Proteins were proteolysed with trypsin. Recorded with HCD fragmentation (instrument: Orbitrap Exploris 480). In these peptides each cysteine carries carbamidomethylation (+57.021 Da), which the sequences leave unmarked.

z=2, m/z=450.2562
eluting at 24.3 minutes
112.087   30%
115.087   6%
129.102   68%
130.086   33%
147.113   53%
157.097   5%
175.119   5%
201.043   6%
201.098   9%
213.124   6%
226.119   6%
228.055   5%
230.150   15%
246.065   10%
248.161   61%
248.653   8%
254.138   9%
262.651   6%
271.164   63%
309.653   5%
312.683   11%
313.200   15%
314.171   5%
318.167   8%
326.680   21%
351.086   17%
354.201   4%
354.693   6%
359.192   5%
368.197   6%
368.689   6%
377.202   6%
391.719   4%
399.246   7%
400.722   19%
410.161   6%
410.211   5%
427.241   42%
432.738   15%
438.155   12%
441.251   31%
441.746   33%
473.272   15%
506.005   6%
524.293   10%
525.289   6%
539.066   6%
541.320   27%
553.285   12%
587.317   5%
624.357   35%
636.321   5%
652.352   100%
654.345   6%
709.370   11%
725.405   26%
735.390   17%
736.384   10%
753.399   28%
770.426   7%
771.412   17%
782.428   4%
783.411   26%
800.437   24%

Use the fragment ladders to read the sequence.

The 2+ precursor ion, m/z 450.2562, has neutral mass 898.498 Da.

y series (read from the C-terminus; start 19.018, water plus a proton):
y1 147.113: +128.095 = K
y2 248.161: +101.048 = T
y4 473.272: +225.111 = possibly P + Q (order not shown)
y5 587.317: +114.045 = N
y7 800.437: +213.120 = possibly G + R, or N + V (order not shown)
From the final y ion to the whole peptide (MH+): 99.07 = V

The b series is read from the N-terminus and starts from a proton (1.007):
b(n) 157.097: +156.090 = possibly R, or G + V (order not shown)
b(n) 313.200: +156.103 = R
b(n) 427.241: +114.041 = N
b(n) 524.293: +97.052 = P
b(n) 652.352: +128.059 = Q
b(n) 753.399: +101.047 = T
How far from the last b ion to MH+ minus water? 128.10 = K

The complement of y 800.437 lies 57.02 from b 157.097: G

It matches VGRNPQTK, which is 898.498 Da by calculation.

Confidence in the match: 99%
Fragment ions: 112.087 (imm R-NH3), 129.102 (a2), 130.086 (y1-NH3), 147.113 (y1), 157.097 (b2), 226.119 (PQ internal), 230.150 (y2-H2O), 248.161 (y2), 254.138 (b5-NH3^2+), 262.651 (b5^2+), 313.200 (b3), 318.167 (b6-NH3^2+), 326.680 (b6^2+), 359.192 (y3-NH3), 368.197 (b7-H2O^2+), 368.689 (b7-NH3^2+), 377.202 (b7^2+), 391.719 (y7-H2O^2+), 399.246 (a4), 400.722 (y7^2+), 410.211 (b4-NH3), 427.241 (b4), 441.251 (p-H2O^2+), 441.746 (p-NH3^2+), 473.272 (y4), 524.293 (b5), 587.317 (y5), 624.357 (a6), 652.352 (b6), 725.405 (y6-H2O), 735.390 (b7-H2O), 753.399 (b7), 782.428 (y7-H2O), 783.411 (y7-NH3), 800.437 (y7)